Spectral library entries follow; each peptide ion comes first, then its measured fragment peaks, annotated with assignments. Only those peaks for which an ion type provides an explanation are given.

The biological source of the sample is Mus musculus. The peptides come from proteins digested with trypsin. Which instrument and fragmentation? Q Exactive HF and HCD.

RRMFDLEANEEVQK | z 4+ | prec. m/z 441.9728
mz: 101.071 height: 0.125 label: imm Q, mz: 102.055 height: 0.550 label: imm E, mz: 120.081 height: 0.269 label: imm F, mz: 129.103 height: 0.405 label: y1-H2O, mz: 130.087 height: 0.252 label: y1-NH3, mz: 147.113 height: 0.474 label: y1, mz: 228.134 height: 0.107 label: internal VQ, mz: 257.162 height: 0.169 label: y2-H2O, mz: 258.145 height: 0.348 label: y2-NH3, mz: 275.172 height: 0.149 label: y2,
mz: 353.677 height: 1.000 label: b5 2+, mz: 374.242 height: 0.227 label: y3, mz: 410.220 height: 0.434 label: b6 2+, mz: 465.734 height: 0.125 label: b7-H2O 2+, mz: 474.740 height: 0.968 label: b7 2+, mz: 501.256 height: 0.187 label: b8-H2O 2+, mz: 503.287 height: 0.158 label: y4, mz: 510.260 height: 0.380 label: b8 2+, mz: 558.766 height: 0.146 label: b9-NH3 2+, mz: 567.281 height: 0.382 label: b9 2+,
mz: 631.800 height: 0.160 label: b10 2+, mz: 687.808 height: 0.160 label: b11-NH3 2+, mz: 689.321 height: 0.096 label: b5-NH3
Conf.: confident, 99%

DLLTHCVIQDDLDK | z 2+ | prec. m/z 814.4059
mz: 101.071 height: 0.370 label: imm Q, mz: 110.072 height: 0.974 label: imm H, mz: 129.103 height: 0.981 label: y1-H2O, mz: 130.087 height: 0.524 label: y1-NH3, mz: 147.113 height: 1.000 label: y1, mz: 201.123 height: 0.690 label: a2, mz: 229.119 height: 0.960 label: b2, mz: 262.140 height: 0.660 label: y2, mz: 342.203 height: 0.360 label: b3, mz: 375.224 height: 0.391 label: y3,
mz: 490.251 height: 0.364 label: y4, mz: 593.283 height: 0.868 label: y10 2+, mz: 643.808 height: 0.561 label: y11 2+, mz: 683.320 height: 0.481 label: b6, mz: 733.341 height: 0.307 label: y6, mz: 782.389 height: 0.474 label: b7, mz: 846.420 height: 0.440 label: y7, mz: 945.487 height: 0.408 label: y8, mz: 1048.498 height: 0.970 label: y9, mz: 1185.560 height: 0.697 label: y10,
mz: 1253.578 height: 0.380 label: b11, mz: 1286.608 height: 0.414 label: y11
Conf.: confident, 99%

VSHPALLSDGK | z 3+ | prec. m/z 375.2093
mz: 110.072 height: 0.199 label: imm H, mz: 129.102 height: 0.501 label: y1-H2O, mz: 130.086 height: 0.319 label: y1-NH3, mz: 147.113 height: 1.000 label: y1, mz: 173.129 height: 0.131 label: internal LS-CO, mz: 183.113 height: 0.038 label: internal LS-H2O, mz: 186.123 height: 0.039 label: y2-H2O, mz: 197.103 height: 0.045 label: internal SH-CO, mz: 201.123 height: 0.285 label: internal LS, mz: 204.134 height: 0.218 label: y2,
mz: 225.098 height: 0.204 label: internal SH, mz: 306.156 height: 0.056 label: b3-H2O, mz: 319.161 height: 0.054 label: y3, mz: 324.169 height: 0.064 label: b3, mz: 406.193 height: 0.139 label: y4, mz: 492.257 height: 0.114 label: b5, mz: 605.345 height: 0.079 label: b6, mz: 800.453 height: 0.159 label: y8
Conf.: confident, 99%

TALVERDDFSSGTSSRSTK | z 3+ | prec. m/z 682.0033
mz: 120.081 height: 0.322 label: imm F, mz: 129.103 height: 0.389 label: y1-H2O, mz: 145.097 height: 0.773 label: a2, mz: 147.113 height: 0.303 label: y1, mz: 173.092 height: 0.812 label: b2, mz: 286.176 height: 0.297 label: b3, mz: 455.733 height: 0.215 label: y9 2+, mz: 665.361 height: 0.337 label: y6, mz: 676.005 height: 0.369 label: parent-H2O 3+, mz: 766.411 height: 0.203 label: y7,
mz: 823.428 height: 0.439 label: y8, mz: 830.382 height: 0.246 label: y15 2+, mz: 830.883 height: 0.306 label: y15 2+ iso1, mz: 879.920 height: 0.606 label: y16 2+, mz: 880.419 height: 0.755 label: y16 2+ iso1, mz: 900.442 height: 0.456 label: b8, mz: 910.455 height: 0.323 label: y9, mz: 936.460 height: 1.000 label: y17 2+, mz: 971.977 height: 0.203 label: y18 2+, mz: 997.493 height: 0.246 label: y10
Conf.: confident, 99%